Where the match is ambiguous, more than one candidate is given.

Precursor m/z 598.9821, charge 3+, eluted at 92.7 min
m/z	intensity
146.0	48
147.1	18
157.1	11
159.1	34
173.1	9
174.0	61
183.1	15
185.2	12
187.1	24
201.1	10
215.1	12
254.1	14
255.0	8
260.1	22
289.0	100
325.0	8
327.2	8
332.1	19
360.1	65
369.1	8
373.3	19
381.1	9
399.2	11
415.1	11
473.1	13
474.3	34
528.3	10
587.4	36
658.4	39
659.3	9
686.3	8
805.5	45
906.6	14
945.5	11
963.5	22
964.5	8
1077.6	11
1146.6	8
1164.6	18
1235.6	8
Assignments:
mz,ion
146.0,a1
147.1,y1
174.0,b1
187.1,y3++
260.1,y2
289.0,b2
332.1,a3
360.1,b3
373.3,y3
473.1,b4
474.3,y4
587.4,y5
658.4,y6
659.3,y6 isotope
805.5,y7
906.6,y8
945.5,y9-H2O
963.5,y9
964.5,y9 isotope
1077.6,y10
1146.6,y11-H2O
1164.6,y11
1235.6,y12
Peptide call: [Acetyl]-MDALSASNGTFALTLLK
Est. probability: 0.99
Modified residues: acetylation on the N-terminus
Molecular formula: C79H131N19O26S
Calculated monoisotopic mass: 1793.9233 Da
Backbone bonds with an ion: 16 of 16
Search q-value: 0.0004
Precursor neutral mass: 1793.924 Da
Stretches of unproven order: none

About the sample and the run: Cleaved with trypsin. Dissociation method: HCD. Fragment m/z values are accurate only to about 0.5.